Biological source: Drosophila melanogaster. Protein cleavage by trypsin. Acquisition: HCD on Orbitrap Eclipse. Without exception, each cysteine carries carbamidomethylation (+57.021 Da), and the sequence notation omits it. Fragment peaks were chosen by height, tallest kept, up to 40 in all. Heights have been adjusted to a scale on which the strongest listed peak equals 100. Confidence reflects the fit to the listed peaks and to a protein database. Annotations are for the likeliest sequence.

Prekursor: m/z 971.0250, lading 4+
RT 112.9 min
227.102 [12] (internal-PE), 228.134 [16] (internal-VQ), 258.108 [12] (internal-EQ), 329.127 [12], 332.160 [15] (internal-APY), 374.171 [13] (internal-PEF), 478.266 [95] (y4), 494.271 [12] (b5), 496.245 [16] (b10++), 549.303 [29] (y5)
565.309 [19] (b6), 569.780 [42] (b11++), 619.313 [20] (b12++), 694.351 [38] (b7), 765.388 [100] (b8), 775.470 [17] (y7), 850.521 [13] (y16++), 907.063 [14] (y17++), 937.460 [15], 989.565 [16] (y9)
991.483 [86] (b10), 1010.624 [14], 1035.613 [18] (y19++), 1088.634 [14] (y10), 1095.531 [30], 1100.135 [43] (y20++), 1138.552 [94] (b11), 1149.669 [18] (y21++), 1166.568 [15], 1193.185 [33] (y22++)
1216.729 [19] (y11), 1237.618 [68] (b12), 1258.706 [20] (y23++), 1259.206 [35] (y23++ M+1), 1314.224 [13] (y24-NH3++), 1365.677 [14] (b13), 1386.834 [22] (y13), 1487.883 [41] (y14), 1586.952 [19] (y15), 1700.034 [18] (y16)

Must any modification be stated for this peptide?
No.

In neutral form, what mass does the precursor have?
3880.071 Da. Working: subtract the proton mass 1.00728 from the m/z, then multiply by 4.

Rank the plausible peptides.
TAAIHAEAPEFVQMSVEQEILVTGIKVVDLLAPYAK 0.99

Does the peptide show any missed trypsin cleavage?
Cleavage did not occur after K26; the total is 1.

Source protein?
ATP synthase subunit beta, mitochondrial (ATPsynbeta, Q05825), residues 140 to 175.

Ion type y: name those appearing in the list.
y4, y5, y7, y9, y10, y11, y13, y14, y15, y16, y17, y19, y20, y21, y22 and y23.

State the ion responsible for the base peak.
That peak, m/z 765.388, is b8: the first 8 residues (TAAIHAEA), charge 1+.